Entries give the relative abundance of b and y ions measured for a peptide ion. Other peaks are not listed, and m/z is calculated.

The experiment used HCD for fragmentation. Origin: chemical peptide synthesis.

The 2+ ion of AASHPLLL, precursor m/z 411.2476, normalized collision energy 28
* [132.102, 1.00] <y1>
* [143.081, 0.12] <b2>
* [245.186, 0.25] <y2>
* [289.158, 0.11] <b6++>
* [367.172, 0.34] <b4>
* [455.323, 0.23] <y4>
* [464.225, 0.10] <b5>
* [577.309, 0.97] <b6>
* [679.414, 0.20] <y6>
* [750.451, 0.11] <y7>

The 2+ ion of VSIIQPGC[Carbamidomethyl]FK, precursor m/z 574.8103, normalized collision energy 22
* [147.113, 0.02] <y1>
* [187.108, 0.14] <b2>
* [294.181, 0.03] <y2>
* [300.192, 0.26] <b3>
* [368.676, 0.03] <y6++>
* [413.276, 0.23] <b4>
* [425.218, 0.07] <y7++>
* [454.212, 0.01] <y3>
* [481.760, 0.22] <y8++>
* [511.233, 0.02] <y4>
* [525.276, 0.09] <y9++>
* [541.334, 0.20] <b5>
* [608.286, 1.00] <y5>
* [638.387, 0.01] <b6>
* [695.409, 0.01] <b7>
* [736.345, 0.42] <y6>
* [849.429, 0.40] <y7>
* [855.439, 0.01] <b8>
* [962.513, 0.12] <y8>
* [1002.508, 0.01] <b9>
* [1049.545, 0.08] <y9>

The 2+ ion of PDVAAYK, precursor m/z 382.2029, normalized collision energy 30
* [147.113, 0.47] <y1>
* [213.087, 0.82] <b2>
* [310.176, 0.61] <y2>
* [312.155, 0.30] <b3>
* [381.213, 0.33] <y3>
* [383.193, 0.22] <b4>
* [452.250, 0.47] <y4>
* [454.230, 0.21] <b5>
* [551.319, 0.49] <y5>
* [617.293, 0.01] <b6>
* [666.346, 1.00] <y6>

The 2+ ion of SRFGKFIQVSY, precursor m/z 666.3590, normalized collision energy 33
* [182.081, 0.74] <y1>
* [244.140, 0.21] <b2>
* [269.113, 1.00] <y2>
* [288.666, 0.08] <b5++>
* [362.200, 0.25] <b6++>
* [368.182, 0.10] <y3>
* [391.209, 0.08] <b3>
* [418.742, 0.21] <b7++>
* [482.772, 0.52] <b8++>
* [496.240, 0.07] <y4>
* [532.306, 0.65] <b9++>
* [575.822, 0.34] <b10++>
* [576.325, 0.69] <b5>
* [723.394, 0.50] <b6>
* [836.478, 0.77] <b7>
* [964.536, 0.87] <b8>
* [1063.605, 0.18] <b9>

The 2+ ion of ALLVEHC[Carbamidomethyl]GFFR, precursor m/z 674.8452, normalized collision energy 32
* [175.119, 0.14] <y1>
* [185.128, 0.65] <b2>
* [298.213, 0.71] <b3>
* [397.281, 0.04] <b4>
* [412.187, 0.35] <y6++>
* [476.708, 0.17] <y7++>
* [526.243, 0.34] <y8++>
* [582.785, 0.47] <y9++>
* [639.327, 0.14] <y10++>
* [663.382, 0.05] <b6>
* [686.308, 0.52] <y5>
* [823.367, 0.74] <y6>
* [952.409, 1.00] <y7>
* [1051.478, 0.71] <y8>
* [1164.562, 0.43] <y9>

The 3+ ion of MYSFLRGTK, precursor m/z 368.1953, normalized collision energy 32
* [147.113, 0.23] <y1>
* [248.160, 0.03] <y2>
* [287.687, 0.05] <y5++>
* [295.111, 0.03] <b2>
* [305.182, 0.11] <y3>
* [361.221, 0.26] <y6++>
* [382.143, 0.01] <b3>
* [404.737, 0.46] <y7++>
* [461.283, 0.21] <y4>
* [486.269, 0.17] <y8++>
* [574.367, 0.81] <y5>
* [721.436, 0.70] <y6>
* [808.468, 1.00] <y7>

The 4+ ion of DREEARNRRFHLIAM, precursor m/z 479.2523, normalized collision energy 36
* [150.058, 1.00] <y1>
* [221.095, 0.30] <y2>
* [272.135, 0.02] <b2>
* [334.180, 0.01] <y3>
* [379.183, 0.01] <b6++>
* [395.206, 0.03] <b9+++>
* [401.178, 0.05] <b3>
* [436.204, 0.03] <b7++>
* [444.229, 0.03] <b10+++>
* [462.263, 0.39] <y11+++>
* [489.915, 0.64] <b11+++>
* [505.277, 0.04] <y12+++>
* [527.610, 1.00] <b12+++>
* [530.221, 0.32] <b4>
* [548.291, 0.02] <y13+++>
* [565.305, 0.68] <b13+++>
* [584.323, 0.05] <y5>
* [588.984, 0.63] <b14+++>
* [734.369, 0.02] <b11++>
* [757.412, 0.02] <y12++>
* [790.911, 0.02] <b12++>

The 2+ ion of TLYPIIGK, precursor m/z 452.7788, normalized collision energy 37
* [147.113, 0.19] <y1>
* [204.134, 0.60] <y2>
* [215.139, 0.52] <b2>
* [264.181, 0.14] <y5++>
* [317.218, 1.00] <y3>
* [345.713, 0.01] <y6++>
* [378.202, 0.01] <b3>
* [430.302, 0.14] <y4>
* [475.255, 0.01] <b4>
* [527.355, 0.65] <y5>
* [690.419, 0.27] <y6>
* [803.503, 0.01] <y7>

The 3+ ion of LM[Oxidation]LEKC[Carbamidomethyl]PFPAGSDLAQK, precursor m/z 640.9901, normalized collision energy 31
* [147.113, 0.09] <y1>
* [261.127, 0.30] <b2>
* [275.171, 0.04] <y2>
* [346.208, 0.07] <y3>
* [374.211, 0.05] <b3>
* [396.193, 0.05] <b6++>
* [443.735, 0.44] <y9++>
* [444.720, 0.22] <b7++>
* [459.293, 0.08] <y4>
* [503.253, 0.06] <b4>
* [518.254, 0.06] <b8++>
* [661.352, 0.03] <y6>
* [709.858, 0.05] <y13++>
* [718.373, 0.25] <y7>
* [774.380, 0.06] <y14++>
* [789.410, 0.25] <y8>
* [791.379, 0.18] <b6>
* [830.922, 0.11] <y15++>
* [886.463, 1.00] <y9>
* [904.440, 0.03] <y16++>
* [1035.500, 0.08] <b8>
* [1130.584, 0.10] <y11>
* [1290.615, 0.03] <y12>

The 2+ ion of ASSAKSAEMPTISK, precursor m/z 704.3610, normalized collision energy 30
* [147.113, 0.27] <y1>
* [159.076, 0.12] <b2>
* [234.145, 0.70] <y2>
* [246.108, 0.11] <b3>
* [317.146, 0.15] <b4>
* [347.229, 0.19] <y3>
* [445.241, 0.11] <b5>
* [448.277, 0.06] <y4>
* [531.250, 0.04] <b11++>
* [532.273, 0.18] <b6>
* [545.329, 0.60] <y5>
* [546.292, 0.27] <y10++>
* [581.810, 0.11] <y11++>
* [603.310, 0.10] <b7>
* [625.326, 0.24] <y12++>
* [668.842, 0.14] <y13++>
* [676.370, 0.34] <y6>
* [732.352, 0.15] <b8>
* [805.412, 0.19] <y7>
* [863.393, 0.44] <b9>
* [876.450, 0.28] <y8>
* [963.482, 1.00] <y9>
* [1061.493, 0.22] <b11>
* [1091.577, 0.25] <y10>
* [1162.614, 0.07] <y11>
* [1174.577, 0.13] <b12>
* [1249.646, 0.04] <y12>
* [1261.609, 0.04] <b13>

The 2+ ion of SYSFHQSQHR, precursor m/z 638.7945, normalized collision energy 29
* [175.119, 0.40] <y1>
* [251.103, 0.36] <b2>
* [312.178, 0.23] <y2>
* [338.135, 0.29] <b3>
* [396.697, 0.77] <y6++>
* [440.236, 0.14] <y3>
* [470.231, 0.46] <y7++>
* [513.747, 0.91] <y8++>
* [527.268, 0.60] <y4>
* [595.279, 0.24] <y9++>
* [622.262, 0.24] <b5>
* [655.327, 1.00] <y5>
* [750.321, 0.16] <b6>
* [792.386, 0.80] <y6>
* [837.353, 0.03] <b7>
* [939.454, 0.20] <y7>
* [965.411, 0.06] <b8>
* [1026.486, 0.35] <y8>
* [1102.470, 0.08] <b9>

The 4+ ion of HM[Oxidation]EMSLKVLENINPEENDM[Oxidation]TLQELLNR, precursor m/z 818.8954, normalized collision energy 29
* [175.119, 0.65] <y1>
* [289.162, 0.34] <y2>
* [402.246, 0.39] <y3>
* [486.736, 0.11] <b8++>
* [515.330, 0.44] <y4>
* [644.373, 0.67] <y5>
* [664.820, 0.16] <b11++>
* [721.363, 0.23] <b12++>
* [772.431, 1.00] <y6>
* [778.384, 0.77] <b13++>
* [859.407, 0.23] <y14++>
* [885.515, 0.56] <y7>
* [955.953, 0.22] <b16++>
* [986.563, 0.34] <y8>
* [1070.488, 0.31] <b18++>
* [1085.548, 0.21] <b9>